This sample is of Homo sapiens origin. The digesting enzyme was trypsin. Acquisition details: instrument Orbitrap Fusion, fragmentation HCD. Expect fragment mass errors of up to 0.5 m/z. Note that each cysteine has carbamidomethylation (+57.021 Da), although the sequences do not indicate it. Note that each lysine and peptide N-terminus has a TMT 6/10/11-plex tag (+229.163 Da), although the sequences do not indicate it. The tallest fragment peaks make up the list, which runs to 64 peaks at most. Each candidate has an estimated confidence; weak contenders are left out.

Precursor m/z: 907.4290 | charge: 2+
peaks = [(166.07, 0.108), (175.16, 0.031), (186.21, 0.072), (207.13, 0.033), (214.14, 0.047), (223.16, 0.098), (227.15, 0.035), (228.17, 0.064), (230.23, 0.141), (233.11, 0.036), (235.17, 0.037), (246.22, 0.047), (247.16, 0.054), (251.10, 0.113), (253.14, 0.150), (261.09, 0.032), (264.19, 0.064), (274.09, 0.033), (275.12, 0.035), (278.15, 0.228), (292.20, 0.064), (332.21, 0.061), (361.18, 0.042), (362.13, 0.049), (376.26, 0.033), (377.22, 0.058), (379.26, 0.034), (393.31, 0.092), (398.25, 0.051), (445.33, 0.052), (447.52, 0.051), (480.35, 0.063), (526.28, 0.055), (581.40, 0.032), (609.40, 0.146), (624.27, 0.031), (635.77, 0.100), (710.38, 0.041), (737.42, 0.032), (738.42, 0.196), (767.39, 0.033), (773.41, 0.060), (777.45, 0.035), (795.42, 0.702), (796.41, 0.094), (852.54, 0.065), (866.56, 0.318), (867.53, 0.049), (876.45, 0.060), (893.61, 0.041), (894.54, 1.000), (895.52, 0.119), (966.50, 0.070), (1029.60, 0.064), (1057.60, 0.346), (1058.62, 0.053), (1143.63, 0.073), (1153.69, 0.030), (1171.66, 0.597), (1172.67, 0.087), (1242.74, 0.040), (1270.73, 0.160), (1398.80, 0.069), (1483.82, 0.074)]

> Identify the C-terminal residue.
The residue is phenylalanine (F).

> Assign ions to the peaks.
y1 = 166.07 | y2 = 253.14 | b1 = 393.31 | b2 = 480.35 | b3 = 609.40 | b4 = 738.42 | b5 = 795.42 | b6 = 894.54 | b7 = 1057.60 | b8 = 1171.66 | b9 = 1270.73 | b10 = 1398.80 | y2-18 = 235.17 | y3-18 = 398.25 | y4-18 = 526.28 | b5-18 = 777.45 | b6-18 = 876.45 | b8-18 = 1153.69 | a3 = 581.40 | a4 = 710.38 | a5 = 767.39 | a6 = 866.56 | a7 = 1029.60 | a8 = 1143.63 | a9 = 1242.74 | b5 iso1 = 796.41 | b6 iso1 = 895.52 | b8 iso1 = 1172.67

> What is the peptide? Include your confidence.
YSEEGVYNVQYSF
How sure: 99%

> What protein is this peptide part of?
Palmitoyl-protein thioesterase ABHD10, mitochondrial (ABHD10, Q9NUJ1), residues 209 to 221.

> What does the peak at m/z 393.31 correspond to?
m/z 393.31 represents b1, namely the first residue (Y), charge 1+.